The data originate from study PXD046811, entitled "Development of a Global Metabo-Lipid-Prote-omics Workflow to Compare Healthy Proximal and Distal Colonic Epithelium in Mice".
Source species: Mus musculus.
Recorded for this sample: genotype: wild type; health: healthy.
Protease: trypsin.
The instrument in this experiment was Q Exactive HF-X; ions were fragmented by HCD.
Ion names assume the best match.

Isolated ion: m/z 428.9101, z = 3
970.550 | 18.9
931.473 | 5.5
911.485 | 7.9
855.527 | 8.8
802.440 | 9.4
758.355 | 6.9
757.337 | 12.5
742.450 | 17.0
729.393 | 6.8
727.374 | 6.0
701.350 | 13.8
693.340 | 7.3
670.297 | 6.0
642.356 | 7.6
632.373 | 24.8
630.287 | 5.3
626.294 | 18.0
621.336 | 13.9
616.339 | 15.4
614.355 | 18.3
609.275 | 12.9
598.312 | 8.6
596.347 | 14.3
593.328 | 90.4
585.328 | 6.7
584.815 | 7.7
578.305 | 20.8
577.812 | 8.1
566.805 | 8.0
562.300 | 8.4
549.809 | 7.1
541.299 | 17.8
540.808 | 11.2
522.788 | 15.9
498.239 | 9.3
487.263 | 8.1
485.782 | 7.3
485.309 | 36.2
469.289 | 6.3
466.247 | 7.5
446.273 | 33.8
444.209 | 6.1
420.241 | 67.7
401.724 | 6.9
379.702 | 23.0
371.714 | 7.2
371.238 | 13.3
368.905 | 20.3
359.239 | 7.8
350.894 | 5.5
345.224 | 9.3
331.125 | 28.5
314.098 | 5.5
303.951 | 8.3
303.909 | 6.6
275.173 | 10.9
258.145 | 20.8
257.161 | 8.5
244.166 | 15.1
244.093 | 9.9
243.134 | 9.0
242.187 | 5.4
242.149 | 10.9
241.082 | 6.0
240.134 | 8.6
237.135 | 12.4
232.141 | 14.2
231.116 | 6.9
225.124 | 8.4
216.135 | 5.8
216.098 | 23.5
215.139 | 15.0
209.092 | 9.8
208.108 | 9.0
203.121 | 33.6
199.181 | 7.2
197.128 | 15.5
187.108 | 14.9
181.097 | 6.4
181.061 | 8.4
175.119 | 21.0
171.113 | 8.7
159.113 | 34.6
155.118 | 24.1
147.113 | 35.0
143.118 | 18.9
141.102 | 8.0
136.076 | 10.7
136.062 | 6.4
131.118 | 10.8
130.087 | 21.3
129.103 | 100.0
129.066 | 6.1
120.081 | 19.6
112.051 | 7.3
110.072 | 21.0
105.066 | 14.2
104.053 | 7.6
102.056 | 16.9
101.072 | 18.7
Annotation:
  147.113 y1
  275.173 y2
  485.309 y4
  614.355 y5
  742.450 y6
  855.527 y7
  970.550 y8
  485.782 y8 2+
  549.809 y9 2+
  593.328 y10 2+
  187.108 b2
  129.103 y1-H2O
  130.087 y1-NH3
  257.161 y2-H2O
  258.145 y2-NH3
  596.347 y5-H2O
  540.808 y9-H2O 2+
  541.299 y9-NH3 2+
  584.815 y10-NH3 2+
  159.113 a2
  331.125 int(SQD)
  444.209 int(SQDL)
  101.072 immonium Q
  102.056 immonium E
Leading candidate: VSQDLKEPLQK - very strong
PTMs: none
Formula: C56H97N15O19
Mass error: -0.0 ppm
Cleavages seen: 9 of 10
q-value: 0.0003
Organism: Mus musculus
Neutral mass: 1283.708 Da